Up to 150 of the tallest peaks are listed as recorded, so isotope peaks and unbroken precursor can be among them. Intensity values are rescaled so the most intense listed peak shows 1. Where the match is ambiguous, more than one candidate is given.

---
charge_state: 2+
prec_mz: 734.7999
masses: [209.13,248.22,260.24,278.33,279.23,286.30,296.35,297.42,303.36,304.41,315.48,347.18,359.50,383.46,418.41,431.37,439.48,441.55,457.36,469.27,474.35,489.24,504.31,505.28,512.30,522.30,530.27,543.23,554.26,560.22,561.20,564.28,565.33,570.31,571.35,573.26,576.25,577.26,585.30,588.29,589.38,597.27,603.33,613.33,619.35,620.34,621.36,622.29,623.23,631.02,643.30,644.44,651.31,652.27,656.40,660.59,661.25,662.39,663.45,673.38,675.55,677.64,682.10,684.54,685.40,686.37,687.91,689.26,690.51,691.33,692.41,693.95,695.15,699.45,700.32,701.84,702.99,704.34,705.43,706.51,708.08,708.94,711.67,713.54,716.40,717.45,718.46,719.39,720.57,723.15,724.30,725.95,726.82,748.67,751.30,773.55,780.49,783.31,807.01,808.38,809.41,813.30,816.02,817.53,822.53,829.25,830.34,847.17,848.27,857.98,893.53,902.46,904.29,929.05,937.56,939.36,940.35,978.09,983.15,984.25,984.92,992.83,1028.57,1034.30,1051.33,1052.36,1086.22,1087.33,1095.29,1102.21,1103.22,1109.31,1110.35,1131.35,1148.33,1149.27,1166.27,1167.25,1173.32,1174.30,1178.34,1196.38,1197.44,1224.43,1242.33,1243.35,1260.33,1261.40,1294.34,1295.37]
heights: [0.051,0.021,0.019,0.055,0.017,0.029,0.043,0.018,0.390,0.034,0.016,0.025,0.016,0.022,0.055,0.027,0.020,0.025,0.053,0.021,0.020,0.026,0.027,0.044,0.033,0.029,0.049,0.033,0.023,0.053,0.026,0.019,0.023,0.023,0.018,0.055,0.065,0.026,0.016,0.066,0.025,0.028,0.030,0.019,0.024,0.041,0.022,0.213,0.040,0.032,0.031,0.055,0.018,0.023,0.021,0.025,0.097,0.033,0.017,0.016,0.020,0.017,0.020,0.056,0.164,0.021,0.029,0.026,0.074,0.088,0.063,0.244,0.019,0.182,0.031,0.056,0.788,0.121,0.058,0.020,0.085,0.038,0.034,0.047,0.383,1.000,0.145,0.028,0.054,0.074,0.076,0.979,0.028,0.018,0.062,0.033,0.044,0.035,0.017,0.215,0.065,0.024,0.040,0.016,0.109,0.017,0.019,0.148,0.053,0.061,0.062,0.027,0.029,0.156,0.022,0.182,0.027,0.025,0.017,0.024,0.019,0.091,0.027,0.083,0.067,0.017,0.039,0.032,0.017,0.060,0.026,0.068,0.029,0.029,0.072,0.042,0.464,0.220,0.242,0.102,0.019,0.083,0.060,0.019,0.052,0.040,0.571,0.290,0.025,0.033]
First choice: AHSSM(+15.99)MGEGFDQR (very strong)
Mods: oxidation on M5 | Molecular formula: C58H89N19O22S2 | Precursor error: -1.3 ppm | Intensity explained: 42% | Backbone bonds with an ion: 11 of 12 | Protein's organism: Bemisia tabaci
Fragment assignments:
| m/z | ion |
|---|---|
| 303.36 | y2 |
| 565.33 | y4 |
| 622.29 | y5 |
| 751.30 | y6 |
| 808.38 | y7 |
| 939.36 | y8 |
| 1173.32 | y10 |
| 1260.33 | y11 |
| 699.45 | y12++ |
| 209.13 | b2 |
| 530.27 | b5 |
| 661.25 | b6 |
| 847.17 | b8 |
| 904.29 | b9 |
| 1051.33 | b10 |
| 1166.27 | b11 |
| 1294.34 | b12 |
| 643.30 | b6-H2O |
| 1148.33 | b11-H2O |
| 725.95 | precursor-H2O++ |
| 623.23 | y5 M+1 |
| 662.39 | b6 M+1 |
| 809.41 | y7 M+1 |
| 848.27 | b8 M+1 |
| 940.35 | y8 M+1 |
| 1052.36 | b10 M+1 |
| 1149.27 | b11-H2O M+1 |
| 1167.25 | b11 M+1 |
| 1174.30 | y10 M+1 |
| 1261.40 | y11 M+1 |

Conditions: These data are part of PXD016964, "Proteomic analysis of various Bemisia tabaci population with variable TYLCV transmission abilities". organism=Bemisia tabaci. Sample conditions: material: whole adult insects; medium: cotton seedlings. Proteins were cut into peptides with trypsin. Instrument for these spectra: LTQ Orbitrap Velos. Fragment m/z values are accurate only to about 0.5.